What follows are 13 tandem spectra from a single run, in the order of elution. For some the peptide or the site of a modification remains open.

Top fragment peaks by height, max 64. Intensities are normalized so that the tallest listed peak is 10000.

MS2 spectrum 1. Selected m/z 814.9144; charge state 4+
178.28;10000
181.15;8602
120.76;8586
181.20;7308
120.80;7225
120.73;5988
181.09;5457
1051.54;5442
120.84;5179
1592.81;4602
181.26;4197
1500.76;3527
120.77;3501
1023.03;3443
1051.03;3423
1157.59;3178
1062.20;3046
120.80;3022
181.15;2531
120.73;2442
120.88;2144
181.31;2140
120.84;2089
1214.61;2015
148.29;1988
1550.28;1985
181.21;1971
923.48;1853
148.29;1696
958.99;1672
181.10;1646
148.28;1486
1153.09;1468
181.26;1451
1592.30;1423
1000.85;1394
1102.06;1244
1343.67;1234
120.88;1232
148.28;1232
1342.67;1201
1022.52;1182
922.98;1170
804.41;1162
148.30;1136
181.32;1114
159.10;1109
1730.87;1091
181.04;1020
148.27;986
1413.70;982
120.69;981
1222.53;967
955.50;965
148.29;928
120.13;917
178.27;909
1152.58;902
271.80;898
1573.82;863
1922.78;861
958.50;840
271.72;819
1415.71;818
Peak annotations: 159.10 -> z1; 922.98 -> z16^2; 958.50 -> z17^2; 1022.52 -> z18^2; 1051.03 -> z19^2; 1592.30 -> z30^2; 955.50 -> c10; 1157.59 -> c12; 1214.61 -> c13; 1342.67 -> c14; 1413.70 -> c15; 1550.28 -> c30^2; 923.48 -> z16^2 iso1; 958.99 -> z17^2 iso1; 1051.54 -> z19^2 iso1; 1343.67 -> c14 iso1; 1592.81 -> z30^2 iso1
Likeliest peptide: GSPTPSGTRPTTGQATPQSQQPPKPPEQSRR, probability 0.60; or anything else, probability 0.40
Measured neutral mass: 3255.628 Da

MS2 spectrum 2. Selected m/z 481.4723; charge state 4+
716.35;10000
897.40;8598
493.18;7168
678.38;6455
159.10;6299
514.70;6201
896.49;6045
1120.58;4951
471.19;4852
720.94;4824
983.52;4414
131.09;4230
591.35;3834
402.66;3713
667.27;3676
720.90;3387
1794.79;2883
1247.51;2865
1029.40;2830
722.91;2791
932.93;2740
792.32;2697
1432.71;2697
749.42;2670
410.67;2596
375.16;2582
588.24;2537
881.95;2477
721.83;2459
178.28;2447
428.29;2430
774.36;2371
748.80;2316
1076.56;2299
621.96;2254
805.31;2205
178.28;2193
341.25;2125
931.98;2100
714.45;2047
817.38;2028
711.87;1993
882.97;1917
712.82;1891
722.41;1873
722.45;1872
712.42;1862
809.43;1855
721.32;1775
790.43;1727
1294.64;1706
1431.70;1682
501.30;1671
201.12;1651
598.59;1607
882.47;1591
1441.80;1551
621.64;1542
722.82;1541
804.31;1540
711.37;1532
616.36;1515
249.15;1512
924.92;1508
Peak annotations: 131.09 -> z1; 493.18 -> z4; 804.31 -> z7; 402.66 -> z7^2; 471.19 -> z8^2; 514.70 -> z9^2; 588.24 -> z10^2; 667.27 -> z12^2; 748.80 -> z13^2; 792.32 -> z14^2; 341.25 -> c3; 428.29 -> c4; 591.35 -> c5; 678.38 -> c6; 749.42 -> c7; 896.49 -> c8; 983.52 -> c9; 1120.58 -> c10; 1294.64 -> c12; 1431.70 -> c13; 716.35 -> c13^2; 817.38 -> c15^2; 897.40 -> c16^2; 805.31 -> z7+1; 1029.40 -> z9+1; 1247.51 -> z11+1; 1432.71 -> c13 iso1
Likeliest peptide: LLPSYSAFSHSSHDSC[+57.0215]K, probability 0.99
Mass error: -1.4 ppm | Measured neutral mass: 1921.860 Da

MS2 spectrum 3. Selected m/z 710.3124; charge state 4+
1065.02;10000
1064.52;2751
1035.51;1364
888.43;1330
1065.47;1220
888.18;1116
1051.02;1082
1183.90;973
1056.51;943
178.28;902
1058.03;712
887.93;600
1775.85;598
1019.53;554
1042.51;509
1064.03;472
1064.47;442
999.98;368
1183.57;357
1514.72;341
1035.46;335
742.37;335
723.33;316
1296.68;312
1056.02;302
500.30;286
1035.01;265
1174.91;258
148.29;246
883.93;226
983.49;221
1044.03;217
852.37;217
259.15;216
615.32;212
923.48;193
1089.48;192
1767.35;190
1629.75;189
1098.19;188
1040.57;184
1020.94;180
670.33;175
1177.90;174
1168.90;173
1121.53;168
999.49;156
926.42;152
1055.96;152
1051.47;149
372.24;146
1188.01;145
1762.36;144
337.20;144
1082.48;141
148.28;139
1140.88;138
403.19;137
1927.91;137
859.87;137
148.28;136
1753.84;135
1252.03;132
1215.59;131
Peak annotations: 403.19 -> z3; 1252.03 -> z21^2; 337.20 -> c2; 1082.48 -> c17^2
Likeliest peptide: RYEQSEEREDYSQYVPSDGTM[+15.9949]PR, probability 0.60; or anything else, probability 0.40
Measured neutral mass: 2837.220 Da

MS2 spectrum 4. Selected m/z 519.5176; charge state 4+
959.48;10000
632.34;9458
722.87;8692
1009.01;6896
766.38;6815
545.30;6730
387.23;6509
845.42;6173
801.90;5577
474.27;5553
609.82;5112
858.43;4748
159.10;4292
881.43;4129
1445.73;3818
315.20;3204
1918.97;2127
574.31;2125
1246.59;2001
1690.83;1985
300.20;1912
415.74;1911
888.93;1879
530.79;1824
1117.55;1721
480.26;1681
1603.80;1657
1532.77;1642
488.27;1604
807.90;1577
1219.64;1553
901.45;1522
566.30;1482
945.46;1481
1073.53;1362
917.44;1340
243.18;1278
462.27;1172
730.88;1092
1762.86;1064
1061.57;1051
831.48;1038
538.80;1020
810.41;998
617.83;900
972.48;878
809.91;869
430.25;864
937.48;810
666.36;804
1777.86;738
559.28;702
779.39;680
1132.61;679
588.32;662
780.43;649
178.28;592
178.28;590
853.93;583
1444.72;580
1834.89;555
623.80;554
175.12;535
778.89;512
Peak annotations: 175.12 -> y1; 159.10 -> z1; 315.20 -> z2; 462.27 -> z3; 415.74 -> z7^2; 480.26 -> z8^2; 530.79 -> z9^2; 566.30 -> z10^2; 609.82 -> z11^2; 1444.72 -> z13; 722.87 -> z13^2; 766.38 -> z14^2; 801.90 -> z15^2; 845.42 -> z16^2; 888.93 -> z17^2; 917.44 -> z18^2; 243.18 -> c2; 300.20 -> c3; 387.23 -> c4; 474.27 -> c5; 545.30 -> c6; 632.34 -> c7; 858.43 -> c9; 945.46 -> c10; 1117.55 -> c12; 559.28 -> c12^2; 1246.59 -> c13; 623.80 -> c13^2; 807.90 -> c17^2; 881.43 -> c18^2; 959.48 -> c19^2; 831.48 -> z7+1; 1061.57 -> z9+1; 1132.61 -> z10+1; 1219.64 -> z11+1; 1445.73 -> z13+1; 1532.77 -> z14+1; 1603.80 -> z15+1; 1690.83 -> z16+1; 1777.86 -> z17+1; 1834.89 -> z18+1
Likeliest peptide: KPGSSASEPSATELSPAFRR, probability 0.99
Mass error: -1.5 ppm | Measured neutral mass: 2074.041 Da

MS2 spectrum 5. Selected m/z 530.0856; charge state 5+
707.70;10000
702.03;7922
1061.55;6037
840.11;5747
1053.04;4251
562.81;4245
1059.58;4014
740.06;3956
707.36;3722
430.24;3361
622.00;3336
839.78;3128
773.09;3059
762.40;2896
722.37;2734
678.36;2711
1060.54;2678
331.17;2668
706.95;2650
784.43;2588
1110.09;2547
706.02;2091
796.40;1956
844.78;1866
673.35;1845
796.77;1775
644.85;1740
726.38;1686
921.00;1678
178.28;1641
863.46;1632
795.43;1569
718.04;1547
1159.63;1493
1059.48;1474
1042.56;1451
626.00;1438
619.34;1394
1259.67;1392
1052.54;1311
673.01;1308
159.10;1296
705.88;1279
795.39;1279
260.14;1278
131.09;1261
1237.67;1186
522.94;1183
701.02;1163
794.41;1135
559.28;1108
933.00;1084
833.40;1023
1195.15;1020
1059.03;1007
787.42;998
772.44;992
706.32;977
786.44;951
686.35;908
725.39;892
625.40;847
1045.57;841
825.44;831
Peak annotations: 131.09 -> z1; 260.14 -> z2; 331.17 -> z3; 430.24 -> z4; 559.28 -> z5; 784.43 -> z7; 562.81 -> z10^2; 705.88 -> z13^2; 626.00 -> z17^3; 625.40 -> c6; 772.44 -> c7; 1237.67 -> c11; 619.34 -> c11^2; 762.40 -> c14^2; 622.00 -> c17^3; 740.06 -> c20^3; 773.09 -> c21^3; 796.77 -> c22^3; 839.78 -> c23^3; 840.11 -> c23^3 iso1
Likeliest peptide: VLPGQIM[+15.9949]LQSHASQRPSKPEVAEK, probability 0.90
Mass error: -1.6 ppm | Measured neutral mass: 2645.392 Da

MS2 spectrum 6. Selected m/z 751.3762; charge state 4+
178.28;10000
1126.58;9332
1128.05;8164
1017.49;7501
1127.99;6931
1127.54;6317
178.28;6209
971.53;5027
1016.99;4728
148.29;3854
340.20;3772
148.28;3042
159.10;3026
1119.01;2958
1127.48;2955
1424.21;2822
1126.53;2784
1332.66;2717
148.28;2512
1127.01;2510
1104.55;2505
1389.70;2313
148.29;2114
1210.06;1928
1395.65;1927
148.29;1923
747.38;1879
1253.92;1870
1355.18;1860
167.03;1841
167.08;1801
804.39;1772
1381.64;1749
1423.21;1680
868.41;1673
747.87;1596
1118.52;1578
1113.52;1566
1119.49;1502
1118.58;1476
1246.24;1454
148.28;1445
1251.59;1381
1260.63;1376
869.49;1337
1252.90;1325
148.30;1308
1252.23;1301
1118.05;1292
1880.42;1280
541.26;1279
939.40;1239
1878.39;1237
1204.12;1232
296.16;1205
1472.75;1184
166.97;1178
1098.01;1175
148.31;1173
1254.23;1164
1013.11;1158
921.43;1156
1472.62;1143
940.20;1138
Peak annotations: 159.10 -> z1; 296.16 -> z2; 541.26 -> z5; 1113.52 -> z11; 868.41 -> z16^2; 1016.99 -> z19^2; 804.39 -> z23^3; 1332.66 -> z26^2; 340.20 -> c3; 971.53 -> c10; 1126.58 -> c21^2; 1260.63 -> c25^2; 1423.21 -> c28^2; 1251.59 -> z12+1; 1017.49 -> z19^2 iso1
Likeliest peptide: QPPGPVPPPSLPSERAEHTLM[+15.9949]GPGGSTHR, probability 0.90
Mass error: -2.4 ppm | Measured neutral mass: 3001.476 Da

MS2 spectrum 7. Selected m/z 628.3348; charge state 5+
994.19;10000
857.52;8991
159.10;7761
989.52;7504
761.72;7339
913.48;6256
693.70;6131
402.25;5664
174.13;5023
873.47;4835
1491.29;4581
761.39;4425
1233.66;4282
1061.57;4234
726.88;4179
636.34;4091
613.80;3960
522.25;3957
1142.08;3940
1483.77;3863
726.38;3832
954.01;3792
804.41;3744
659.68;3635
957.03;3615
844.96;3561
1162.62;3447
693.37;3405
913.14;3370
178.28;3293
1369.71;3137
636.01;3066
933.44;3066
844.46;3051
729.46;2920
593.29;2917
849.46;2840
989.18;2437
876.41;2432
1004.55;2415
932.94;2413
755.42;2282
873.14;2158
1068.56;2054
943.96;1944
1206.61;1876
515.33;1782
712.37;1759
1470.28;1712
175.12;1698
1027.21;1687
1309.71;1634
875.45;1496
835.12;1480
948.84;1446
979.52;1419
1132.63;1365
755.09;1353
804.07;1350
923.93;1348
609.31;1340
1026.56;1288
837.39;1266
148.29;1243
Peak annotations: 175.12 -> y1; 609.31 -> y5; 159.10 -> z1; 522.25 -> z4; 593.29 -> z5; 876.41 -> z8; 613.80 -> z12^2; 726.38 -> z14^2; 636.01 -> z19^3; 659.68 -> z20^3; 693.37 -> z21^3; 712.37 -> z22^3; 761.39 -> z23^3; 804.07 -> z24^3; 875.45 -> z26^3; 913.14 -> z27^3; 989.18 -> z29^3; 174.13 -> c1; 402.25 -> c3; 515.33 -> c4; 729.46 -> c6; 857.52 -> c7; 1004.55 -> c8; 1061.57 -> c9; 1162.62 -> c10; 1233.66 -> c11; 844.46 -> c16^2; 957.03 -> c18^2; 755.09 -> c22^3; 849.46 -> c25^3; 873.14 -> c26^3; 994.19 -> c29^3; 636.34 -> z19^3 iso1; 693.70 -> z21^3 iso1; 726.88 -> z14^2 iso1; 755.42 -> c22^3 iso1; 761.72 -> z23^3 iso1; 804.41 -> z24^3 iso1; 844.96 -> c16^2 iso1; 873.47 -> c26^3 iso1; 913.48 -> z27^3 iso1; 989.52 -> z29^3 iso1
Likeliest peptide: RDILITQM[+15.9949]GTAQGVGLKPGPVPEPGAEPHR, probability 0.99
Mass error: -2.4 ppm | Measured neutral mass: 3136.638 Da

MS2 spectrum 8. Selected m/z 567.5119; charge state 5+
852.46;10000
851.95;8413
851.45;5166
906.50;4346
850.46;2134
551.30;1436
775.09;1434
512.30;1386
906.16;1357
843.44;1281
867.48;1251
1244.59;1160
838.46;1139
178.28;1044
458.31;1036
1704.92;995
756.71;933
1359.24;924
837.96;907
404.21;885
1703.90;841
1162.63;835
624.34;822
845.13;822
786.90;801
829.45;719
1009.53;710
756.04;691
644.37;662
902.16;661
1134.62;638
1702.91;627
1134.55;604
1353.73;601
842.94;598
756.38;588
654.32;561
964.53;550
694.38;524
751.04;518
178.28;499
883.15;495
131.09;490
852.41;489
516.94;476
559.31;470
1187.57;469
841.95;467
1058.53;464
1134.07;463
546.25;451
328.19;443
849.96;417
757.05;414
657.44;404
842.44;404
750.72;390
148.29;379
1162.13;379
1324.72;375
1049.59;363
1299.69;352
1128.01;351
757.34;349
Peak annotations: 131.09 -> z1; 512.30 -> z5; 964.53 -> z9; 551.30 -> z10^2; 516.94 -> z14^3; 906.16 -> z26^3; 404.21 -> c4; 867.48 -> c17^2; 624.34 -> c18^3; 1162.13 -> c22^2; 775.09 -> c22^3; 883.15 -> c25^3; 902.16 -> c26^3; 1162.63 -> c22^2 iso1
Likeliest peptide: TSPTLQVITLASGNVPHHTIHTQPVGK, probability 0.90
Mass error: -0.5 ppm | Measured neutral mass: 2832.523 Da

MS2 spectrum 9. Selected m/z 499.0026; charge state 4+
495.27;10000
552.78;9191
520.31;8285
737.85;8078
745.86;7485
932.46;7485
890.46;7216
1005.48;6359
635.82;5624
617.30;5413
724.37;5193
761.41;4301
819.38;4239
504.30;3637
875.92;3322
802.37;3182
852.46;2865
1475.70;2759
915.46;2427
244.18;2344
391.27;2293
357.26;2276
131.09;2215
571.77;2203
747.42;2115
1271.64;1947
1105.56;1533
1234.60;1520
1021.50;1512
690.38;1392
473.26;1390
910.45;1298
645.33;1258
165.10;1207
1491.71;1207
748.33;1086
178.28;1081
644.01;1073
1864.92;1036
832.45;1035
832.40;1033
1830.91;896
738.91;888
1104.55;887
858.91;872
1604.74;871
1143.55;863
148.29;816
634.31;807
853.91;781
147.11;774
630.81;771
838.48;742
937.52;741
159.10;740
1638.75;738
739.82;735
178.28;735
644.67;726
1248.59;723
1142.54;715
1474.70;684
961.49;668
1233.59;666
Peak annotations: 147.11 -> y1; 1021.50 -> y8; 131.09 -> z1; 244.18 -> z2; 357.26 -> z3; 504.30 -> z4; 690.38 -> z5; 761.41 -> z6; 890.46 -> z7; 1005.48 -> z8; 1142.54 -> z9; 571.77 -> z9^2; 635.82 -> z10^2; 1474.70 -> z12; 737.85 -> z12^2; 802.37 -> z13^2; 858.91 -> z14^2; 915.46 -> z15^2; 165.10 -> c1; 391.27 -> c3; 520.31 -> c4; 724.37 -> c6; 852.46 -> c7; 495.27 -> c8^2; 1104.55 -> c9; 552.78 -> c9^2; 1233.59 -> c10; 617.30 -> c10^2; 745.86 -> c12^2; 819.38 -> c13^2; 875.92 -> c14^2; 932.46 -> c15^2; 1143.55 -> z9+1; 1271.64 -> z10+1; 1475.70 -> z12+1; 1604.74 -> z13+1; 1830.91 -> z15+1
Likeliest peptide: FLLEM[+15.9949]GKHDEAWM[+15.9949]ILK, probability 0.99
Mass error: -1.8 ppm | Measured neutral mass: 1991.981 Da

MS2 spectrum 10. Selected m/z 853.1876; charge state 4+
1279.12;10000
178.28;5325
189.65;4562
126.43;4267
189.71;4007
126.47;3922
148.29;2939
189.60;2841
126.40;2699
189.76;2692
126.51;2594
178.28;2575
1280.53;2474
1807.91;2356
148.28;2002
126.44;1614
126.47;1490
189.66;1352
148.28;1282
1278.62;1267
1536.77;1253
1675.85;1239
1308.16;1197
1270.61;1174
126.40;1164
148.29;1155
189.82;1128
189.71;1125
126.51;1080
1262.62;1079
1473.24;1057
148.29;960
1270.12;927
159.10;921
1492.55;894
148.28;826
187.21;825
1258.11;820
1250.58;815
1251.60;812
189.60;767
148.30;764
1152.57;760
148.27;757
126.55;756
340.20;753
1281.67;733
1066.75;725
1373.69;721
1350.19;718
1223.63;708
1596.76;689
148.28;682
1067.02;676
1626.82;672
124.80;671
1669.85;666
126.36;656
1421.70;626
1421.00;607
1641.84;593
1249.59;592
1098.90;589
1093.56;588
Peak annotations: 159.10 -> z1; 1308.16 -> z23^2; 340.20 -> c3; 1223.63 -> c22^2; 1626.82 -> c29^2; 1596.76 -> z14+1
Likeliest peptide: QPPQLSQKPSFVTFRGEPAEGFNHLVVDER, probability 0.60; or anything else, probability 0.40
Measured neutral mass: 3408.721 Da

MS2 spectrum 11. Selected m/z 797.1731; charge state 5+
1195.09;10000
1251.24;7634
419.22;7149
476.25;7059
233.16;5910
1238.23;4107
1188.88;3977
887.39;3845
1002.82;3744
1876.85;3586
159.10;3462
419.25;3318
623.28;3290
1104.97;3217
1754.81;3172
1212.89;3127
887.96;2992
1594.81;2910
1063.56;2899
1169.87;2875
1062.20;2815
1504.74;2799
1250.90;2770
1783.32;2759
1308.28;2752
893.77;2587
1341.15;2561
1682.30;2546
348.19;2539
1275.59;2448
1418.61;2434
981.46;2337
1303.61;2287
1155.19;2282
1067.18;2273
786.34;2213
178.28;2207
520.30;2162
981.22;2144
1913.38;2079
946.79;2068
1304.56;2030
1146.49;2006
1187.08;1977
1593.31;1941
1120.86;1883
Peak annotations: 159.10 -> z1; 419.25 -> z3; 520.30 -> z4; 887.96 -> z15^2; 893.77 -> z23^3; 1120.86 -> z29^3; 1169.87 -> z30^3; 1250.90 -> z33^3; 233.16 -> c2; 348.19 -> c3; 419.22 -> c4; 476.25 -> c5; 623.28 -> c6; 786.34 -> c7; 887.39 -> c8; 1146.49 -> c10; 1304.56 -> c12; 1418.61 -> c13; 1104.97 -> c20^2; 1155.19 -> c31^3; 1188.88 -> c32^3; 1275.59 -> c34^3; 1251.24 -> z33^3 iso1
Likeliest peptide: KSDAGM[+15.9949]YTC[+57.0215]VGTNM[+15.9949]VGERDSDPAELTVFERPTFLR, probability 0.90
Mass error: -1.3 ppm | Measured neutral mass: 3980.829 Da

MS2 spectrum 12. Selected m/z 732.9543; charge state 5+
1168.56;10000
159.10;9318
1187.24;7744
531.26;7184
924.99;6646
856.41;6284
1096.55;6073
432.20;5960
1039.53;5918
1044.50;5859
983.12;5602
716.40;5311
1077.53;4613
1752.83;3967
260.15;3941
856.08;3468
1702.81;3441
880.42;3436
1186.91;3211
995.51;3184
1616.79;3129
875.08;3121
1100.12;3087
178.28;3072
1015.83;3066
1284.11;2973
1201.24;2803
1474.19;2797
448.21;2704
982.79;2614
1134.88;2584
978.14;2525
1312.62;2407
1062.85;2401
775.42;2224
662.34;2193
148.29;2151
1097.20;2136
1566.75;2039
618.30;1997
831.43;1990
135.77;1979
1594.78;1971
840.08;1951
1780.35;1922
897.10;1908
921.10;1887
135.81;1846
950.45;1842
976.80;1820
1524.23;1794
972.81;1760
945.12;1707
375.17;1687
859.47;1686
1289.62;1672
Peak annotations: 448.21 -> y4; 159.10 -> z1; 260.15 -> z2; 375.17 -> z3; 432.20 -> z4; 531.26 -> z5; 618.30 -> z6; 856.08 -> z24^3; 875.08 -> z25^3; 982.79 -> z28^3; 716.40 -> c6; 831.43 -> c7; 1039.53 -> c9; 1096.55 -> c10; 662.34 -> c12^2; 775.42 -> c14^2; 859.47 -> c16^2; 924.99 -> c17^2; 972.81 -> c26^3; 1044.50 -> c29^3; 1077.53 -> c30^3; 1134.88 -> c32^3; 1168.56 -> c33^3; 856.41 -> z24^3 iso1; 983.12 -> z28^3 iso1
Likeliest peptide: SEINRVDAHGNILLAPMDVHNEMNEVAGSVGDTR, probability 0.90
Mass error: -1.9 ppm | Measured neutral mass: 3659.735 Da

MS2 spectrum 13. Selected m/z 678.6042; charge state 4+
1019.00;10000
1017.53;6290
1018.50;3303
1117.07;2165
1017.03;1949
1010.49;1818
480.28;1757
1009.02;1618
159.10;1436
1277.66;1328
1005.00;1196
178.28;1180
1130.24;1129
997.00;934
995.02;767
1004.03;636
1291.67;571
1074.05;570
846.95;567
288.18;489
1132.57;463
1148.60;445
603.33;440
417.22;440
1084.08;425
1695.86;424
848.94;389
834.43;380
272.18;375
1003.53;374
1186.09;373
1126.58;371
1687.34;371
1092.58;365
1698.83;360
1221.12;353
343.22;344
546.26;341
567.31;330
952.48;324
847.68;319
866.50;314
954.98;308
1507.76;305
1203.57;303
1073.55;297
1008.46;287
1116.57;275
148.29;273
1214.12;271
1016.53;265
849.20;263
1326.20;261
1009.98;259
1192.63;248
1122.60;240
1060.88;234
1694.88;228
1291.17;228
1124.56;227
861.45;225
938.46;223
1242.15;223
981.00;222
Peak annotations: 159.10 -> z1; 272.18 -> z2; 343.22 -> z3; 480.28 -> z4; 567.31 -> z5; 603.33 -> z11^2; 846.95 -> z15^2; 1084.08 -> z19^2; 1148.60 -> z20^2; 1291.17 -> z22^2; 288.18 -> c2; 417.22 -> c3; 546.26 -> c4; 1507.76 -> c12; 1073.55 -> c18^2; 1117.07 -> c19^2; 1221.12 -> c21^2; 1277.66 -> c22^2; 1074.05 -> c18^2 iso1; 1291.67 -> z22^2 iso1
Likeliest peptide: NREEVIFDNLM[+15.9949]LNPVSQLSHAIR, probability 0.99
Mass error: +0.6 ppm | Measured neutral mass: 2710.388 Da

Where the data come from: The origin of the sample is Mus musculus. Recorded for this sample: material: hippocampal synaptosomes; treatment: DSSO cross-linking. The enzyme used for digestion was trypsin. Spectra were acquired by ETD fragmentation; the instrument was LTQ Orbitrap.